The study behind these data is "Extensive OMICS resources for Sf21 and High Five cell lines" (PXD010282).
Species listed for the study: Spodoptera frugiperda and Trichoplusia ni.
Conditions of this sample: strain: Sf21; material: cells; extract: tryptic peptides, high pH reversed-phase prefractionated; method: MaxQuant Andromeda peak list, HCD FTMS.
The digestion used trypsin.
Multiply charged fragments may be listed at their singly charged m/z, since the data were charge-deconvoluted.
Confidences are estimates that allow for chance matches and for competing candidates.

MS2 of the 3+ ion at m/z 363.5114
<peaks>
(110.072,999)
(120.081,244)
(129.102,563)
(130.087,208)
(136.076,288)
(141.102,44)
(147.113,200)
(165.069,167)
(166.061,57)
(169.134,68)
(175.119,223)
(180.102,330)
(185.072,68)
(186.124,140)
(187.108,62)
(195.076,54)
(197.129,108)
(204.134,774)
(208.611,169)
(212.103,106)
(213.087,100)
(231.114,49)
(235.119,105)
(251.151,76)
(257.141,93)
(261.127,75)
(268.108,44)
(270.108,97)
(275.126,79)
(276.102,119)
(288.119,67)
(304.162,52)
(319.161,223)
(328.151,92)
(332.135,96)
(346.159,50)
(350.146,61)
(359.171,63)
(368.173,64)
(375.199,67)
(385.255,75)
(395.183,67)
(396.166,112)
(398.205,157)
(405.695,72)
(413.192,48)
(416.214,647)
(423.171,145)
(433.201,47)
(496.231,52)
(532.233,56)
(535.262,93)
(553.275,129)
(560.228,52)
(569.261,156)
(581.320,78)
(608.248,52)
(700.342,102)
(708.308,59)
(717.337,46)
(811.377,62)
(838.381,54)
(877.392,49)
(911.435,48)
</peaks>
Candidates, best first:
1. IM(ox)QFHPDGK (confidence 99%)
PTMs: oxidation on M2; Monoisotopic mass: 1087.5121 Da; Share of listed intensity explained: 64%; Cleavages seen: 7 of 8
Fragment annotation:
<peaks>
(110.072,999) immonium H
(120.081,244) immonium F
(129.102,563) y1-H2O
(130.087,208) y1-NH3
(136.076,288) unassigned
(141.102,44) unassigned
(147.113,200) y1
(165.069,167) unassigned
(166.061,57) unassigned
(169.134,68) unassigned
(175.119,223) unassigned
(180.102,330) unassigned
(185.072,68) unassigned
(186.124,140) y2-H2O
(187.108,62) y2-NH3
(195.076,54) unassigned
(197.129,108) b2-CH4SO
(204.134,774) y2
(208.611,169) y4^2+
(212.103,106) unassigned
(213.087,100) int PD
(231.114,49) unassigned
(235.119,105) int HP
(251.151,76) unassigned
(257.141,93) unassigned
(261.127,75) b2
(268.108,44) unassigned
(270.108,97) int PDG
(275.126,79) unassigned
(276.102,119) int M(ox)Q
(288.119,67) unassigned
(304.162,52) unassigned
(319.161,223) y3
(328.151,92) unassigned
(332.135,96) unassigned
(346.159,50) unassigned
(350.146,61) int HPD
(359.171,63) unassigned
(368.173,64) unassigned
(375.199,67) unassigned
(385.255,75) unassigned
(395.183,67) unassigned
(396.166,112) unassigned
(398.205,157) y4-H2O
(405.695,72) y7-H2O^2+
(413.192,48) int QFH
(416.214,647) y4
(423.171,145) int M(ox)QF
(433.201,47) unassigned
(496.231,52) unassigned
(532.233,56) unassigned
(535.262,93) y5-H2O
(553.275,129) y5
(560.228,52) int M(ox)QFH
(569.261,156) unassigned
(581.320,78) unassigned
(608.248,52) unassigned
(700.342,102) y6
(708.308,59) unassigned
(717.337,46) unassigned
(811.377,62) y7-NH3
(838.381,54) unassigned
(877.392,49) unassigned
(911.435,48) y8-CH4SO
</peaks>